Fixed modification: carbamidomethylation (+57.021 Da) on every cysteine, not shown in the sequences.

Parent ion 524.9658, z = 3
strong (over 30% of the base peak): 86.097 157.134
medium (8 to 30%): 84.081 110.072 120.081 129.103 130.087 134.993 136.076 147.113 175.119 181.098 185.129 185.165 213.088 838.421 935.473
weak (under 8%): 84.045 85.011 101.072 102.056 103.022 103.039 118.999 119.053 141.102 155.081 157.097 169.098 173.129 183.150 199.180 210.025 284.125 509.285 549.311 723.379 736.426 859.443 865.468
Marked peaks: 147.113 (y1 +K) | 736.426 (y6) | 129.103 (y1-H2O) | 130.087 (y1-NH3) | 173.129 (a2) | 84.081 (immonium K-NH3) | 86.097 (immonium L/I) | 110.072 (immonium H) | 120.081 (immonium F)
First choice: SLGHKRASTFDLLK
Chance of being right: 60%

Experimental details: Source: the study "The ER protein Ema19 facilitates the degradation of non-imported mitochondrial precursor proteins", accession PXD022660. Species listed for the study: Chlamydomonas reinhardtii and Saccharomyces cerevisiae. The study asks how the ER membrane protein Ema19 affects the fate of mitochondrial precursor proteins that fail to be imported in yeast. Proteolysis: trypsin. Instrument of acquisition: Q Exactive HF. Fragment peaks have been charge-reduced to 1+ wherever their charge could be determined.